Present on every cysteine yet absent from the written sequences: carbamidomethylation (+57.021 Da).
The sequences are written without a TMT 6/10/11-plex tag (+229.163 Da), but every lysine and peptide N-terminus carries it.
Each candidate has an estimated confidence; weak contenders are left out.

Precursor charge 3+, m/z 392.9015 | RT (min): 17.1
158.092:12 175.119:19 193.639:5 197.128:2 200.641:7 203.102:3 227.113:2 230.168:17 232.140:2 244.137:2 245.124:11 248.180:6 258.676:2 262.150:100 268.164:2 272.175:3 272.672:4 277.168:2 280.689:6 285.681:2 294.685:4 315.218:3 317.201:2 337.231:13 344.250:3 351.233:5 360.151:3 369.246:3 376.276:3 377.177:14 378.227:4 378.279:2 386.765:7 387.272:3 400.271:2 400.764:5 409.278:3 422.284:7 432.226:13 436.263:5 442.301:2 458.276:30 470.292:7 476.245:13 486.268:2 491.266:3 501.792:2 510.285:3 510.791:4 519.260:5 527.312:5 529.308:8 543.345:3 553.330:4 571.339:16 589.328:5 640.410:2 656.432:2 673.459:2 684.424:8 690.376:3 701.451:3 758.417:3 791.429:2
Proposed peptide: RTTLVDSR (prob. 99%)
PTMs: only the fixed ones
Theoretical neutral mass: 1175.6825 Da
Cleavages seen: 7 of 7
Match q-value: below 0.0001
Order not shown by the fragments: none
Labelled peaks: {"y1-NH3": 158.092, "y1": 175.119, "b1++": 193.639, "int. TT": 203.102, "intact tag": 230.168, "y2-H2O": 244.137, "y2-NH3": 245.124, "y2": 262.150, "b3-H2O++": 285.681, "b3++": 294.685, "y3-NH3": 360.151, "y3": 377.177, "b5++": 400.764, "b6++": 458.276, "b2-NH3": 470.292, "y4": 476.245, "b7++": 501.792, "b3-NH3": 571.339, "y5": 589.328, "a4": 673.459, "b4-NH3": 684.424, "y6": 690.376, "b4": 701.451, "y7": 791.429}

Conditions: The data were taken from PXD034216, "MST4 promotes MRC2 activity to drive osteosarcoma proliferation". The biological material was derived from Homo sapiens. Conditions of this sample: strain: SaOS-2; material: osteosarcoma cells; tmt mix: MST4 overexpression and empty vector control, three replicates each. The digest was prepared with trypsin. Precursors were fragmented using HCD; instrument: Orbitrap Fusion.